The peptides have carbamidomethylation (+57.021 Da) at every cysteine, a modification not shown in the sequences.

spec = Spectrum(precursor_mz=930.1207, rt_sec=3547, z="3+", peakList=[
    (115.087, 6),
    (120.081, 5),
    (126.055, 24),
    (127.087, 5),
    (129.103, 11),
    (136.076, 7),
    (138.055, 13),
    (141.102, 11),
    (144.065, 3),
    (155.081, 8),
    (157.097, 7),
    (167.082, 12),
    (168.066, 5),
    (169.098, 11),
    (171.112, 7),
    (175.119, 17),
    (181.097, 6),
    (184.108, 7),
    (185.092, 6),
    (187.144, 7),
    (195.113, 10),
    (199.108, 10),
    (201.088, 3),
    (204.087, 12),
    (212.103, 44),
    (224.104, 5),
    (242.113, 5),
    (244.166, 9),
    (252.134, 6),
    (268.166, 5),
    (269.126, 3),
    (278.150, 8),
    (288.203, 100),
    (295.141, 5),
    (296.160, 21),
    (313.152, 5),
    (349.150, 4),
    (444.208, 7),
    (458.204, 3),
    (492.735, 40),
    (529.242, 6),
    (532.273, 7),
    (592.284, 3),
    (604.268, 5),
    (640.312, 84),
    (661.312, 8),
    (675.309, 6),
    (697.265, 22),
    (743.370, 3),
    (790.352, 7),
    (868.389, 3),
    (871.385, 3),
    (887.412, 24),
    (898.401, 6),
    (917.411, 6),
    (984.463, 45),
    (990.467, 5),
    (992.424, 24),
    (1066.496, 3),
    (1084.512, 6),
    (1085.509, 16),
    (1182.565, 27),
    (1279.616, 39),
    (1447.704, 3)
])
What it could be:
#1 LTPNPGYGTQAGPSPAPPTPPEEEDLR, high, 90%
PTMs: none
Formula: C122H186N32O43
Calculated mass: 2787.3352 Da
Mass error: +1.8 ppm
Share of listed intensity explained: 79%
Protein's organism: Homo sapiens
Measured neutral mass: 2787.340 Da
Residues whose order the peaks leave open: L1-Y7, G8-S14, P15-A16, E24-D25
Fragment annotation: y_2 = 288.20 | y_11++ = 640.31 | y_8 = 984.46 | internal PN = 212.10 | y_8++ = 492.74 | y_11 = 1279.62 | y_10 = 1182.57 | y_7 = 887.41 | internal PPEEED = 697.27 | internal PPT = 296.16 | y_1 = 175.12 | y_9 = 1085.51 | internal PS-H2O = 167.08 | internal PA-CO = 141.10 | internal PA = 169.10 | internal PP = 195.11 | internal TP = 199.11 | y_5 = 661.31 | internal PG = 155.08 | internal PPT-H2O = 278.15 | internal PN-CO = 184.11 | Y immonium = 136.08 | y_4 = 532.27 | y_6 = 790.35 | y_7++ = 444.21 | internal PS-CO = 157.10 | a_2 = 187.14 | internal TP-CO = 171.11 | internal TP-H2O = 181.10 | internal PNPGY = 529.24 | internal PS = 185.09 | internal GPS = 242.11 | internal TPN = 313.15 | internal PG-CO = 127.09 | internal GPS-H2O = 224.10 | internal PGYGTQ = 604.27 | internal TPN-H2O = 295.14 | b_7 = 743.37 | y_13 = 1447.70 | internal NPG = 269.13

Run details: The sample was obtained from Homo sapiens. Recorded for this sample: material: primary macrophages; treatment: uninfected; time: 6 h; extract: phosphopeptide enrichment (iron affinity); method: Q Exactive positive DDA top10 HCD, 110 min gradient. Dissociation method: HCD.